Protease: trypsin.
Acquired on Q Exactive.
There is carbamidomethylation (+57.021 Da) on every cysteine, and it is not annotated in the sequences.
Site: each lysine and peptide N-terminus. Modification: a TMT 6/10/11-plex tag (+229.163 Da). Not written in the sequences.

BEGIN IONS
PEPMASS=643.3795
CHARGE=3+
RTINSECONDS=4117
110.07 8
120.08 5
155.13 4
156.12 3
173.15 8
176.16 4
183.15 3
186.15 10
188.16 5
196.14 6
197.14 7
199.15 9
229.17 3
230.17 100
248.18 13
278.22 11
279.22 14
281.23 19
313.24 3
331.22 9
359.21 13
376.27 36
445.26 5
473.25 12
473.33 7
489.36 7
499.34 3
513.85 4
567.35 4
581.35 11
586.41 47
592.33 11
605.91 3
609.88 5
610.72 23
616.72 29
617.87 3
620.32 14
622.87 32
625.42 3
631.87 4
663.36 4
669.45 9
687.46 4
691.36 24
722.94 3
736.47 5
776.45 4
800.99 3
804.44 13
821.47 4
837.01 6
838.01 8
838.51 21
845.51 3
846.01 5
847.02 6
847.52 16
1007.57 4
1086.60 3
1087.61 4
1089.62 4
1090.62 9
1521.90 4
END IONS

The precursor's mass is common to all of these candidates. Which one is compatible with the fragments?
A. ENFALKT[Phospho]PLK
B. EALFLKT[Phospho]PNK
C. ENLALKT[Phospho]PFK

A. Matched b and y ions: 9 for A, 2 for B and 3 for C.

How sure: very strong
Ion assignments: 120.08 Imm-F | 230.17 tag ion | 331.22 a(1) | 359.21 b(1) | 376.27 y(1) | 445.26 a(2) | 473.25 b(2) | 489.36 y(2) | 513.85 y(5)-H3PO4^2 | 581.35 b(6)^2 | 586.41 y(3) | 592.33 a(3) | 605.91 y(7)-H3PO4^2 | 610.72 precursor-H3PO4^3 | 620.32 b(3) | 622.87 b(7)-H3PO4^2 | 663.36 a(4) | 669.45 y(4)-H3PO4 | 691.36 b(4) | 736.47 y(9)-H3PO4^2 | 776.45 y(9)-H2O^2 | 804.44 b(5)